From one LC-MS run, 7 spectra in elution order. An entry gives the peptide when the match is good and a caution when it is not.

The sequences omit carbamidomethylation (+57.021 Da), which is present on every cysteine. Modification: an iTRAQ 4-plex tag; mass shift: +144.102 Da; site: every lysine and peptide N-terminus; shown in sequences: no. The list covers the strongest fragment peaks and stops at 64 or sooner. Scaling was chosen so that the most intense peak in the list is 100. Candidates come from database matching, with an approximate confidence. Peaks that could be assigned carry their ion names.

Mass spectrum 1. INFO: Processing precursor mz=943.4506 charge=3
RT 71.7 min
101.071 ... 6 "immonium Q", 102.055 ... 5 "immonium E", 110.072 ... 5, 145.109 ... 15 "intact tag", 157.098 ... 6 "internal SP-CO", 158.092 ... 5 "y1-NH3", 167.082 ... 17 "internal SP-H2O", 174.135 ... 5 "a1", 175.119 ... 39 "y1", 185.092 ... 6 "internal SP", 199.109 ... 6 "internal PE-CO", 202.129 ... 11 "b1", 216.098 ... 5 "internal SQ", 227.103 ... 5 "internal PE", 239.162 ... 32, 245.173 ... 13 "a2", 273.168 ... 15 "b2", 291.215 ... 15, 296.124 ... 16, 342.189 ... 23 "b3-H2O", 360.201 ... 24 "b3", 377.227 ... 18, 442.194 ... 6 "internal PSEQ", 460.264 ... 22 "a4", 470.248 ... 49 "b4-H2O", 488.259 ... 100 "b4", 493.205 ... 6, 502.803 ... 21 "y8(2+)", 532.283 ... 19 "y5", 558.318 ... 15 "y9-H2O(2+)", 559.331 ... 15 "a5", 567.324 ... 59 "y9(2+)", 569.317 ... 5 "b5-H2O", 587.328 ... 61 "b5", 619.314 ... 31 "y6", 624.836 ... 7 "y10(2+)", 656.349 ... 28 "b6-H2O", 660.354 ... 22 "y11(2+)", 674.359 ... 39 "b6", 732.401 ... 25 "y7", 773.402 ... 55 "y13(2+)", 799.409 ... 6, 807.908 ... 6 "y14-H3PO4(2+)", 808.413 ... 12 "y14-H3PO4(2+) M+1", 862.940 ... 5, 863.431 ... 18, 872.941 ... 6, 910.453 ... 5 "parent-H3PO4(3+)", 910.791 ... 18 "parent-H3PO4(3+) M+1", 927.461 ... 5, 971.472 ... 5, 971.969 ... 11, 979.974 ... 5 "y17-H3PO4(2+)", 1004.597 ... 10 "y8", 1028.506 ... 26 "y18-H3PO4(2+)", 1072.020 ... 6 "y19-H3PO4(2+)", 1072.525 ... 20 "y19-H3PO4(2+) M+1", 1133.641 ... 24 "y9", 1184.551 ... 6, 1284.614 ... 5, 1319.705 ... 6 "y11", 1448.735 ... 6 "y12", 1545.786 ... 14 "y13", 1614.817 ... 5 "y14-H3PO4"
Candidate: GASQVSPSEQS(ph)PEADEKLSGQATR as its M+1 isotope
Match probability: 0.90
Competing matches: GASQVSPS(ph)EQSPEADEKLSGQATR as its M+1 isotope [0.10]

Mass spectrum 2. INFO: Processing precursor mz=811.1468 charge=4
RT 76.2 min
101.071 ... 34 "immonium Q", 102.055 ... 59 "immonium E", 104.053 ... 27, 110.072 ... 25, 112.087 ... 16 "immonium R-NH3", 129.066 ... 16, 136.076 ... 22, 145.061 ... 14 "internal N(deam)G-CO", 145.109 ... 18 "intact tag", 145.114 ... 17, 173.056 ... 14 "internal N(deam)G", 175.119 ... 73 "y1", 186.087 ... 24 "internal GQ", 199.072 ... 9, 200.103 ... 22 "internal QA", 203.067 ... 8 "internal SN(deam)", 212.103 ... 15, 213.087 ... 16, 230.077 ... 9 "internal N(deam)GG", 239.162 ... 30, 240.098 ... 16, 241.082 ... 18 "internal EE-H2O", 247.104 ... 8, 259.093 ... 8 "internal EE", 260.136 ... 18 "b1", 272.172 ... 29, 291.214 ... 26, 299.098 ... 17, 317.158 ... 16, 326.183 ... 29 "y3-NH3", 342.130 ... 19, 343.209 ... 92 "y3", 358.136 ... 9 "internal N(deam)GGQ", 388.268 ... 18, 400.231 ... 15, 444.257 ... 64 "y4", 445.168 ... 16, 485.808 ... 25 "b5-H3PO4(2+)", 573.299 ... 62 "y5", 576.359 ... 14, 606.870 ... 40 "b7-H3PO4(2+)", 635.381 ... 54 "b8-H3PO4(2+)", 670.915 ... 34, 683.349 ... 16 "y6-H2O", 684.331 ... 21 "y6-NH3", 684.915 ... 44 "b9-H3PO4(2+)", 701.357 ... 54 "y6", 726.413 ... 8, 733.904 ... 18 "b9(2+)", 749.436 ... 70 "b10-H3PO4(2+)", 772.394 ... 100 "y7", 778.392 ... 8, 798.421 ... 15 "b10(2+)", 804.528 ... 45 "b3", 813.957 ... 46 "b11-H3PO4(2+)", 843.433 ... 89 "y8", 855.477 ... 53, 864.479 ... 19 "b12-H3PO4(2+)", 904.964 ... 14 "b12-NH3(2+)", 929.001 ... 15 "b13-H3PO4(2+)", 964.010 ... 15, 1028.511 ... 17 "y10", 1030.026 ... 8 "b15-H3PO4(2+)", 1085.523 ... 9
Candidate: DKKPS(ph)LEGVEETESN(deam)GGQAAQETPAR
Match probability: 0.70
Competing matches: DKKPS(ph)LEGVEETESNGGQAAQETPAR as its M+1 isotope [0.20]

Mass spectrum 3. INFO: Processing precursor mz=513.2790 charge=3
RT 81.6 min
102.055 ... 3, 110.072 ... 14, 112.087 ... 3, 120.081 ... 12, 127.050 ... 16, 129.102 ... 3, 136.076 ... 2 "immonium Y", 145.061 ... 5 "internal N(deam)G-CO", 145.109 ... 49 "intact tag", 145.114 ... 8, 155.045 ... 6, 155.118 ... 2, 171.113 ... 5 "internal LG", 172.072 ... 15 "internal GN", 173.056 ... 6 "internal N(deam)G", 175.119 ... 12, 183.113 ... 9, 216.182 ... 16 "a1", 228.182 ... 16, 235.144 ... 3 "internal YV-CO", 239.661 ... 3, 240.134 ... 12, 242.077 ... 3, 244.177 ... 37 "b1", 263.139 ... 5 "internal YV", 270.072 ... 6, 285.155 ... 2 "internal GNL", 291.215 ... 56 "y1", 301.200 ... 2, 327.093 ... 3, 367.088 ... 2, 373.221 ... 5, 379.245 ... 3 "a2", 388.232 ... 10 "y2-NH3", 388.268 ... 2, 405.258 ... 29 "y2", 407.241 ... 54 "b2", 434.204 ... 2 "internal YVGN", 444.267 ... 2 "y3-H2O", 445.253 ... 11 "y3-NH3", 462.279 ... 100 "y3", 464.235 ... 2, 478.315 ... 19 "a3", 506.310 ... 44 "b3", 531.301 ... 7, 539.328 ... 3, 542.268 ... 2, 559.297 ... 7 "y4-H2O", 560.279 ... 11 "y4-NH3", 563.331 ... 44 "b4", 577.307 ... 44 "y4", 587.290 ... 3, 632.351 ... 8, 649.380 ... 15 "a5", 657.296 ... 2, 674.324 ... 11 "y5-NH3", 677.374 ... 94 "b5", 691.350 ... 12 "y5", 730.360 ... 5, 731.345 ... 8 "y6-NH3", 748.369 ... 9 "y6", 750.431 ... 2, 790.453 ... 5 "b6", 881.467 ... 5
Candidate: VYVGNLGNN(deam)GNK
Match probability: 0.99

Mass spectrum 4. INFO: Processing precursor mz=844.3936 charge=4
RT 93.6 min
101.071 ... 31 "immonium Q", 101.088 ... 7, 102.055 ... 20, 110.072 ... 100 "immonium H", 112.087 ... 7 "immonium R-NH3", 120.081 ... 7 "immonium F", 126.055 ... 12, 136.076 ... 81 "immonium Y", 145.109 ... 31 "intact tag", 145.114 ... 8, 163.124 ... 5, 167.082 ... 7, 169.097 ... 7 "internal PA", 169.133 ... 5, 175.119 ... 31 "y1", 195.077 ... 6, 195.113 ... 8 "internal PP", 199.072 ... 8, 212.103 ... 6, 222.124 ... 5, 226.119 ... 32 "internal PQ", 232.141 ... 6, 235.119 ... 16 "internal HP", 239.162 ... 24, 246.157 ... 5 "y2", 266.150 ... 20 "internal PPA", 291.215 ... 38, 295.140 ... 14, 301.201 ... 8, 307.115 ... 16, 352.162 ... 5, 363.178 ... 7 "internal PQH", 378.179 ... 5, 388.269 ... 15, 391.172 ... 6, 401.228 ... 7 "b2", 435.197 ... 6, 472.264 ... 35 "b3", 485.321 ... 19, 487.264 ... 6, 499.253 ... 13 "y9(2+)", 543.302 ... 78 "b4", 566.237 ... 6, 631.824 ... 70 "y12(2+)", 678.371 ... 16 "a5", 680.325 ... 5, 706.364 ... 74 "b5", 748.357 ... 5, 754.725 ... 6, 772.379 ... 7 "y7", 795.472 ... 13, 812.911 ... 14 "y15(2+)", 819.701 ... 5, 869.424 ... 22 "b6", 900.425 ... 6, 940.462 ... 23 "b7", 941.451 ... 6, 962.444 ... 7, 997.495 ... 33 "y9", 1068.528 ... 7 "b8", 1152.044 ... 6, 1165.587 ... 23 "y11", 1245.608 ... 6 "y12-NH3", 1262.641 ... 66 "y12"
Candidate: QQAAYYAQTS(ph)PQGMPQHPPAPQGFANHAR as its M+1 isotope
Match probability: 0.80
Competing matches: QQAAYYAQT(ph)SPQGMPQHPPAPQGFANHAR as its M+1 isotope [0.15]

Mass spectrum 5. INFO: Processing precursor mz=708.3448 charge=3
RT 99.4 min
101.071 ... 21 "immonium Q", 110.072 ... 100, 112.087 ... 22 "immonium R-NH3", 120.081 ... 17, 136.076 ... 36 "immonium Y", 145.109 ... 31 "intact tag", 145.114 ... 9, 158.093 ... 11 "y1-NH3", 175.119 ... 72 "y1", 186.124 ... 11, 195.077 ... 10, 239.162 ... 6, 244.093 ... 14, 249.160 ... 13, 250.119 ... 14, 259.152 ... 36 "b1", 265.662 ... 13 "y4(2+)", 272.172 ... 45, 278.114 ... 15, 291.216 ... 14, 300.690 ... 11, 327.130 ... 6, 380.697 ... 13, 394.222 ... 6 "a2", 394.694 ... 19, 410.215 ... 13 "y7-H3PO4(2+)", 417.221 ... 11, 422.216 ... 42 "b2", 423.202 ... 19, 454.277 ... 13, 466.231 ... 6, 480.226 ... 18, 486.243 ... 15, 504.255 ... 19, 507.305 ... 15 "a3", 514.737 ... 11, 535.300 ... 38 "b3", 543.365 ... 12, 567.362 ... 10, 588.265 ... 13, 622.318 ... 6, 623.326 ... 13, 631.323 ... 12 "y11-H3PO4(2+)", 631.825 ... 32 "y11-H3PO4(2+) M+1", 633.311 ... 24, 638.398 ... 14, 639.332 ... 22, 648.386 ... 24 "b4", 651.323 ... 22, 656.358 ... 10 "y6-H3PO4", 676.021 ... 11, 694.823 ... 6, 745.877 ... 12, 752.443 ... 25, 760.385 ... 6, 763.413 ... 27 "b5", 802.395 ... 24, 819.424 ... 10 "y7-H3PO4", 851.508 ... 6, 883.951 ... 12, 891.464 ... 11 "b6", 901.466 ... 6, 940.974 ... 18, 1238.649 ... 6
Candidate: NYILDQTNVYGS(ph)AQRR as its M+1 isotope
Match probability: 0.90

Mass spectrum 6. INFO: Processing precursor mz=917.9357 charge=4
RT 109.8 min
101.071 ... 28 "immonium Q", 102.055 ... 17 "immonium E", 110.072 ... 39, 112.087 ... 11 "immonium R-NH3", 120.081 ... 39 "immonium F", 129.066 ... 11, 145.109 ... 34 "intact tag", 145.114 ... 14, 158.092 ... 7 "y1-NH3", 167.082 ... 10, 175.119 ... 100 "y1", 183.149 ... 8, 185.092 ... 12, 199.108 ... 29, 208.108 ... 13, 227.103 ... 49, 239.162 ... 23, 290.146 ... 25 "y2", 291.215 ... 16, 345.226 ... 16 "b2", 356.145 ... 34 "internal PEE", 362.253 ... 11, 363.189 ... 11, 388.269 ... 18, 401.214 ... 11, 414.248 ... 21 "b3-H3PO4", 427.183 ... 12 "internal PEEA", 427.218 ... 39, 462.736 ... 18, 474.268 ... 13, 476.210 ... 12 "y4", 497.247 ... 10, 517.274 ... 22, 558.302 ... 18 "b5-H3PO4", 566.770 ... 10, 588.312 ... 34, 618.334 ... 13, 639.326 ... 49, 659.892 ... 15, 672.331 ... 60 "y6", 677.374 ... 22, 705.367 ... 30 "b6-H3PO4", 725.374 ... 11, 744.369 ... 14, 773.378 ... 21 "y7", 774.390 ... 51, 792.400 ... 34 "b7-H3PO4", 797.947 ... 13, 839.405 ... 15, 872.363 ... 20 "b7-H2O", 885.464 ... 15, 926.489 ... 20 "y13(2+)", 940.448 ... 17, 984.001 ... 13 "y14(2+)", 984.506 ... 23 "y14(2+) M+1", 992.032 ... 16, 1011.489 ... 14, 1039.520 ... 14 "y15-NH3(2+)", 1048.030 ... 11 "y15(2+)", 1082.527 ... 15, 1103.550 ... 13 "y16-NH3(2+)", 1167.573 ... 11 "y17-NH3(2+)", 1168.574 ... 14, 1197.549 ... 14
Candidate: SLS(ph)SGFSPEEAQQQDEEFEKKTPVGEDR as its M+2 isotope
Match probability: 0.60
Competing matches: SLSS(ph)GFSPEEAQQQDEEFEKKTPVGEDR as its M+2 isotope [0.20]; something unlisted [0.20]

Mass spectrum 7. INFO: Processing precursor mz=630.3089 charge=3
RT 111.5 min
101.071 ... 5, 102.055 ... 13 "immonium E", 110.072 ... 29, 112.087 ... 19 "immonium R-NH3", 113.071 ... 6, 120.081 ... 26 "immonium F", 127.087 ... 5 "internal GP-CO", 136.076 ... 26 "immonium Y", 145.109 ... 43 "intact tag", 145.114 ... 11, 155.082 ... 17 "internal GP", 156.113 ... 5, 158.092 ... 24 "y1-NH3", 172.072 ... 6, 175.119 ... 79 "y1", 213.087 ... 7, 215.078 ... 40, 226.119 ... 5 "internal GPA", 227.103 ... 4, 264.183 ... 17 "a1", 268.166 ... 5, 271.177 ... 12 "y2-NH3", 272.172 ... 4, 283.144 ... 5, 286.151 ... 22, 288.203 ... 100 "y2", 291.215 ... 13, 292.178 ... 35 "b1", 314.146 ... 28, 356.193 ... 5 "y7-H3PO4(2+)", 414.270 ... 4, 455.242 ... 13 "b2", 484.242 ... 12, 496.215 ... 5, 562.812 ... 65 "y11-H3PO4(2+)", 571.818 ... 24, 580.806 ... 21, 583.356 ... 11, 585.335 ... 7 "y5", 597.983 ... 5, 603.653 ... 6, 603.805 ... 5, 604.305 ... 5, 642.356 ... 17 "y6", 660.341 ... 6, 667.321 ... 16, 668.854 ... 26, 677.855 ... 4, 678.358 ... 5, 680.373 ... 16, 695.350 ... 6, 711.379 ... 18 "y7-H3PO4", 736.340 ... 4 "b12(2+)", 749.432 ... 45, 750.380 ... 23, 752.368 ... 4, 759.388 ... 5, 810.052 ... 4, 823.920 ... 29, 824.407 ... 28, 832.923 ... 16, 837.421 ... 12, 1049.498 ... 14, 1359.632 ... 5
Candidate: FYPNSGRLS(ph)GPAELR as its M+1 isotope
Match probability: 0.75
Competing matches: something unlisted [0.25]

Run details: Organism: Mus musculus. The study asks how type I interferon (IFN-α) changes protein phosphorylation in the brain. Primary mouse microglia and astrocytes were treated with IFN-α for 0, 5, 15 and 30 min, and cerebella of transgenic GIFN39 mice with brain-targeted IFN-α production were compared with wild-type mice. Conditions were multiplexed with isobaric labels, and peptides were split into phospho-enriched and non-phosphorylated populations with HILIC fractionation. The sample: material: primary astrocytes; extract: singly phosphorylated peptides; fraction: 2. Digestion protease: trypsin. Acquisition was done on Q Exactive.